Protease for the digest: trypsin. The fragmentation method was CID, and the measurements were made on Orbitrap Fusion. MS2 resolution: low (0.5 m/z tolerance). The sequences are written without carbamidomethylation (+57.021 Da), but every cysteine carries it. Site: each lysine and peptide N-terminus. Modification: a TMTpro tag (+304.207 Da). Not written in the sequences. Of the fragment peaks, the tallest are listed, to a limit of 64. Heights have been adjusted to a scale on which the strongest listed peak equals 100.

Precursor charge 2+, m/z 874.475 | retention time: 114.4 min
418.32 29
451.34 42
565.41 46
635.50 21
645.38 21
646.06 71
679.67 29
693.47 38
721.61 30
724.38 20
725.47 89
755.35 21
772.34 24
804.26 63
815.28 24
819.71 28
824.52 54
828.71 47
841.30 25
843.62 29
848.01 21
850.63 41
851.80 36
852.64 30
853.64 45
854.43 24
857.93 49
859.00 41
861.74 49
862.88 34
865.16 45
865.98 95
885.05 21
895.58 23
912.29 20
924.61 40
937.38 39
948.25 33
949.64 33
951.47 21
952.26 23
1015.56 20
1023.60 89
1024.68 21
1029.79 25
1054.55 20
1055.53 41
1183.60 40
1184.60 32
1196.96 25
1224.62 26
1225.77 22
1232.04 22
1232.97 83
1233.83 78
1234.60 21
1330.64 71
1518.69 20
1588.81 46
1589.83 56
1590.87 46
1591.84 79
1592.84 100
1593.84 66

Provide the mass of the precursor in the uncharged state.
The calculation (m/z − 1.00728) × 2 returns 1746.935 Da.

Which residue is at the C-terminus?
Lysine, symbol K.

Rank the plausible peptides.
LFQCAVCNK
Match confidence: 0.99
Other candidates: -

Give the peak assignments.
y1 = 451.34, y3 = 725.47, y4 = 824.52, y5 = 895.58, y6 = 1055.53, y7 = 1183.60, y8 = 1330.64, b1 = 418.32, b3 = 693.47, b4 = 853.64, b5 = 924.61, b6 = 1023.60, y2 or b2 = 565.41, prec-H2O²⁺ = 865.16, b6+i = 1024.68, y7+i = 1184.60

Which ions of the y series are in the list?
y1, y3, y4, y5, y6, y7 and y8.

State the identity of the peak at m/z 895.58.
The identity of the m/z 895.58 peak is y5: the last 5 residues (AVCNK), charge 1+.

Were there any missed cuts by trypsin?
None were missed.